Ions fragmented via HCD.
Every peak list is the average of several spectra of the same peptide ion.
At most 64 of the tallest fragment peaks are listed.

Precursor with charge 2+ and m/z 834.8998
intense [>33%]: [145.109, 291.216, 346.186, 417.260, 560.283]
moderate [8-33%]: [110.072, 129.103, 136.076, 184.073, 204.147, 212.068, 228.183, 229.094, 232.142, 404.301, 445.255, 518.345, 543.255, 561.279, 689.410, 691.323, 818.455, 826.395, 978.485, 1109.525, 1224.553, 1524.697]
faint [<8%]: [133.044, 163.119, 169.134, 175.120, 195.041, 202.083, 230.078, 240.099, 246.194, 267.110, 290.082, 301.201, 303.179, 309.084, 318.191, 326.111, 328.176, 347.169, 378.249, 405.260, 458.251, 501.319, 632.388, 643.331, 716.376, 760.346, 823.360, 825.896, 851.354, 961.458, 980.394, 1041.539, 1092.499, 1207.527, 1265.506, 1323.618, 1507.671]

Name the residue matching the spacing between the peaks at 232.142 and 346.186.
The two peaks differ by 114.044; this matches asparagine (N), residue mass 114.043.

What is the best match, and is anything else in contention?
(+144.10)-SNVDMC(+57.02)EGNNIK(+144.10) (prob. 99%)

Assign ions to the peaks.
133.044 is imm C(cam), 145.109 is cleaved tag, 204.147 is a1, 229.094 is int(NN), 232.142 is b1, 290.082 is int(C(+57.02)E), 291.216 is y1, 318.191 is a2, 328.176 is b2-H2O, 346.186 is b2, 404.301 is y2, 417.260 is a3, 445.255 is b3, 501.319 is y3-NH3, 518.345 is y3, 543.255 is b4-NH3, 560.283 is b4, 561.279 is b4 M+1, 632.388 is y4, 689.410 is y5, 691.323 is b5, 818.455 is y6, 823.360 is a6, 825.896 is parent-H2O^2+, 826.395 is parent-NH3^2+, 851.354 is b6, 961.458 is y7-NH3, 978.485 is y7, 980.394 is b7, 1092.499 is y8-NH3, 1109.525 is y8, 1207.527 is y9-NH3, 1224.553 is y9, 1265.506 is b10, 1323.618 is y10

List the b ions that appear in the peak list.
b1, b2, b3, b4, b5, b6, b7 and b10.

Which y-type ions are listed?
y1, y2, y3, y4, y5, y6, y7, y8, y9 and y10.

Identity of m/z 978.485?
The annotation at m/z 978.485 is y7, which stands for the last 7 residues (CEGNNIK), charge 1+.